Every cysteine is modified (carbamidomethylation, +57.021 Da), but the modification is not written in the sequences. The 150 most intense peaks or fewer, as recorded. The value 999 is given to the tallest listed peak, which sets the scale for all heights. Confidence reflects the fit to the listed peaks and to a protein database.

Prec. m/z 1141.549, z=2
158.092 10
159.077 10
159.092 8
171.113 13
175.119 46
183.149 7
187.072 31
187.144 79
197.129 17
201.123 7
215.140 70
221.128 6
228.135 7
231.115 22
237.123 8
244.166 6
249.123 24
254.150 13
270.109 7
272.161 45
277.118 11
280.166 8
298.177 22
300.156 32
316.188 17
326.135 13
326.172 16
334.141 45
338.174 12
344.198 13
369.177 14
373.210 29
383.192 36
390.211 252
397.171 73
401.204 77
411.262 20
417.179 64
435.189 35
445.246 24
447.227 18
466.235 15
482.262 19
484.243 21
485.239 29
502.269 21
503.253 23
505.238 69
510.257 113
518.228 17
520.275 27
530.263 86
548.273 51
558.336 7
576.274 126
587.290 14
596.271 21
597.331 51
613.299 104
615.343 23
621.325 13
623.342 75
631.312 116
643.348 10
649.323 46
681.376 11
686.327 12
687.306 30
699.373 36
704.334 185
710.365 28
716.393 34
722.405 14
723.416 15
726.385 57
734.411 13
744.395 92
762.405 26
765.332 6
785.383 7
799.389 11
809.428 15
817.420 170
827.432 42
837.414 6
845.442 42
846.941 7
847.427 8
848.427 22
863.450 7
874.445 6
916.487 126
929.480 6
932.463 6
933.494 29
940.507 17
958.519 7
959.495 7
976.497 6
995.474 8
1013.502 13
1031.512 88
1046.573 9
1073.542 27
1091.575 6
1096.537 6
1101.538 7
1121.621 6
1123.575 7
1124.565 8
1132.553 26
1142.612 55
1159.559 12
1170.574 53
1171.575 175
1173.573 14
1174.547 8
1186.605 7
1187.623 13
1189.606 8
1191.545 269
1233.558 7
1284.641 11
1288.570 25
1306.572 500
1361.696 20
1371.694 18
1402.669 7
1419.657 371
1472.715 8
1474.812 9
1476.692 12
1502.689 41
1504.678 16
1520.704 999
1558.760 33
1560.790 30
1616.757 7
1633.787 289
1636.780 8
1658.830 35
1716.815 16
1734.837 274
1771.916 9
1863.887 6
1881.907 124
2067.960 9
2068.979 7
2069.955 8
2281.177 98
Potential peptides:
1. TLGEFTITLDCDVIQADGGTR - confident, 99%
Chemical formula: C96H156N26O36S
Intensity explained: 73%
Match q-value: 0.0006
Order not shown by the fragments: T1-L2, G18-T20
Marked peaks: 1520.704 (y(14)+); 1306.572 (y(12)+); 1419.657 (y(13)+); 1633.787 (y(15)+); 1734.837 (y(16)+); 1191.545 (y(11)+); 390.211 (y(4)+); 704.334 (y(7)+); 817.420 (y(8)+); 916.487 (y(9)+); 576.274 (y(6)+); 1881.907 (y(17)+); 631.312 (b(6)-H2O+); 744.395 (b(7)-H2O+); 1031.512 (y(10)+); 530.263 (b(5)-H2O+); 187.144 (a(2)+); 401.204 (b(4)+); 215.140 (b(2)+); 505.238 (y(5)+); 548.273 (b(5)+); 649.323 (b(6)+); 175.119 (y(1)+); 334.141 (internal GEF); 272.161 (b(3)+); 845.442 (b(8)-H2O+); 1502.689 (y(14)-H2O+); 383.192 (b(4)-H2O+); 435.189 (internal GEFT); 300.156 (internal LGE); 187.072 (internal GE); 687.306 (y(7)-NH3+); 373.210 (a(4)+); 520.275 (a(5)+); 1132.553 (p-H2O++); 762.405 (b(7)+); 1288.570 (y(12)-H2O+); 249.123 (internal FT); 298.177 (internal TIT-H2O); 231.115 (internal FT-H2O); 596.271 (y(11)++); 447.227 (internal LGEF); 316.188 (internal TIT); 197.129 (b(2)-H2O+); 1716.815 (y(16)-H2O+); 1013.502 (y(10)-H2O+); 734.411 (a(7)+); 621.325 (a(6)+); 254.150 (b(3)-H2O+); 171.113 (internal LG); 686.327 (y(7)-H2O+); 277.118 (internal EF); 158.092 (y(1)-NH3+); 159.077 (internal GT); 2067.960 (y(19)+); 2068.979 (y(19)+ isotope); 863.450 (b(8)+); 958.519 (b(9)-H2O+); 1616.757 (y(15)-NH3+); 221.128 (internal FT-CO); 244.166 (a(3)+); 1863.887 (y(17)-H2O+)

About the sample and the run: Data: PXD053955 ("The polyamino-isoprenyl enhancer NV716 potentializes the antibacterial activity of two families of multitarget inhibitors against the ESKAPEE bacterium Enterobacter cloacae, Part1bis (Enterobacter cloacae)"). Derived from Enterobacter cloacae. Sample conditions: strain: ATCC 23355; material: cell lysate; extract: streptavidin enrichment of click-labelled proteins. Protein cleavage by trypsin. The data come from Q Exactive Plus. These are deconvoluted peaks, so an ion of higher charge, the precursor included, can appear at its 1+ m/z.